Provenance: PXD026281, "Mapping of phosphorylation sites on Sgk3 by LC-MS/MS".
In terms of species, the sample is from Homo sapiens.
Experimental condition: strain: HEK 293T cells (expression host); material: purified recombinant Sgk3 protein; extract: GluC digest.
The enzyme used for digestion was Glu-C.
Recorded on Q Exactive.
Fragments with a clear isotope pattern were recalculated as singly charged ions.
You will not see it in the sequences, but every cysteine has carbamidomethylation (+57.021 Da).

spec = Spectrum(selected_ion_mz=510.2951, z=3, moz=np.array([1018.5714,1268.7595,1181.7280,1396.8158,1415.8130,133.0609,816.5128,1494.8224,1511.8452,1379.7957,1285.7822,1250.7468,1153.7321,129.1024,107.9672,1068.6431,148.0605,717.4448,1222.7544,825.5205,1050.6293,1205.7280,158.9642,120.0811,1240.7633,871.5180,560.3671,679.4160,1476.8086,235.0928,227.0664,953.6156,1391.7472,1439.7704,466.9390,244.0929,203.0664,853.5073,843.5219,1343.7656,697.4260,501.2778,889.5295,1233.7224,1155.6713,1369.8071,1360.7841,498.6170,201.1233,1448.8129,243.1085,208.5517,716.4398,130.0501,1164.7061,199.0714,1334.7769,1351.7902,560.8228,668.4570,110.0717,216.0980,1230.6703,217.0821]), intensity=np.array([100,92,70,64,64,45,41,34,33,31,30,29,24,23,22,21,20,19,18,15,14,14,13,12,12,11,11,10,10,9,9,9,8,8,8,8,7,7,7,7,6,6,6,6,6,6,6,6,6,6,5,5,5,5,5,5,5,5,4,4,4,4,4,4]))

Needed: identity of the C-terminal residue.
Asparagine [N].

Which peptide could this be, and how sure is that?
FKRKHKKDISQN, confident

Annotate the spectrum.
| m/z | ion |
|---|---|
| 133.0609 | y1+ |
| 560.3671 | b4+ |
| 697.4260 | b5+ |
| 825.5205 | b6+ |
| 953.6156 | b7+ |
| 1068.6431 | b8+ |
| 1181.7280 | b9+ |
| 1268.7595 | b10+ |
| 1396.8158 | b11+ |
| 243.1085 | y2-H2O+ |
| 244.0929 | y2-NH3+ |
| 679.4160 | b5-H2O+ |
| 1050.6293 | b8-H2O+ |
| 1164.7061 | b9-NH3+ |
| 1250.7468 | b10-H2O+ |
| 1379.7957 | b11-NH3+ |
| 1153.7321 | a9+ |
| 1240.7633 | a10+ |
| 201.1233 | int(IS) |
| 216.0980 | int(SQ) |
| 110.0717 | immonium H |
| 120.0811 | immonium F |

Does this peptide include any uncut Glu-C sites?
The peptide contains none.

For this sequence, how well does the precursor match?
The calculated m/z comes out at 510.2951, for an error of +0.1 ppm.